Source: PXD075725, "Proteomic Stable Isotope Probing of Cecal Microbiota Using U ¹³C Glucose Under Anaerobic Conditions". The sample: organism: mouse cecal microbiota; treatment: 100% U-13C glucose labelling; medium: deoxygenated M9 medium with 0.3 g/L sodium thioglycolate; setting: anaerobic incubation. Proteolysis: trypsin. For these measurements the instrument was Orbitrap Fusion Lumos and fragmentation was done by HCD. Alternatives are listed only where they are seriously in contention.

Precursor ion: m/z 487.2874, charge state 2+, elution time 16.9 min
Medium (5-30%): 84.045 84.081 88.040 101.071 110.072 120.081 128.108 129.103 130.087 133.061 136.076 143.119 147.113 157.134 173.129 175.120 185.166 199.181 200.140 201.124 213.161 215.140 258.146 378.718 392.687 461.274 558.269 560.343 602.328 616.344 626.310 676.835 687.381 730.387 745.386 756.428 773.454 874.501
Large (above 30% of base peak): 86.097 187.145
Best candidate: VTGGVVSGLGK (confidence 99%)
PTMs: none | Chemical formula: C42H76N12O14 | Theoretical neutral mass: 972.5604 Da | Measured neutral mass: 972.560 Da | Termini: one end was not made by the enzyme | Order not fixed by the main ion series: G4-V5, S7-G10
Annotated peaks: 147.113 y1 +K | 461.274 y5 | 560.343 y6 +V | 773.454 y9 +GGV | 874.501 y10 +T | 201.124 b2 +VT | 258.146 b3 +G | 129.103 y1-H2O | 130.087 y1-NH3 | 756.428 y9-NH3 | 378.718 y9-NH3++ | 173.129 a2 | 84.081 K-NH3 immonium | 86.097 L/I immonium